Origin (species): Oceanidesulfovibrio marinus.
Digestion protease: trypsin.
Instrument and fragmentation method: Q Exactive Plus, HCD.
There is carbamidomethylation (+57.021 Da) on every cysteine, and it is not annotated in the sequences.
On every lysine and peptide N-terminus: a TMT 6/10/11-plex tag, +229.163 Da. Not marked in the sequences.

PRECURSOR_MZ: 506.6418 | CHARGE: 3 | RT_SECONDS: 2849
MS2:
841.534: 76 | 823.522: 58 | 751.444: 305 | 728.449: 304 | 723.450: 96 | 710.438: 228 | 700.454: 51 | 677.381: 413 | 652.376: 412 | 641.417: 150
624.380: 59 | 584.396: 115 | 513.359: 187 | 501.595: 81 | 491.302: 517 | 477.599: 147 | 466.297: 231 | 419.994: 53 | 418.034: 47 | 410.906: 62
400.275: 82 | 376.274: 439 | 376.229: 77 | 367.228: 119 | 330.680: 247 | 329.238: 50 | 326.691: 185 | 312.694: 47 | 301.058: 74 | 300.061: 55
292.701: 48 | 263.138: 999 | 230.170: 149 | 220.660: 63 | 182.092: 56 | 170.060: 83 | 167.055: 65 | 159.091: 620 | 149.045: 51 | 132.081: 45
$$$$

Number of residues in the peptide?
Residues: 10.

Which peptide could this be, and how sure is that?
VALAGSLWDK (99%)

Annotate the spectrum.
159.091 [imm(W)], 491.302 [y(2)], 376.274 [y(1)], 677.381 [y(3)], 728.449 [b(6)], 330.680 [y(3)-17^2+], 710.438 [b(6)-18], 513.359 [b(3)], 641.417 [b(5)], 230.170 [intact tag], 584.396 [b(4)], 400.275 [b(2)], 841.534 [b(7)], 823.522 [b(7)-18], 700.454 [a(6)], 329.238 [b(1)]

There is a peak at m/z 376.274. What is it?
Ion y(1) is the peak at m/z 376.274: the last residue (K), charge 1+.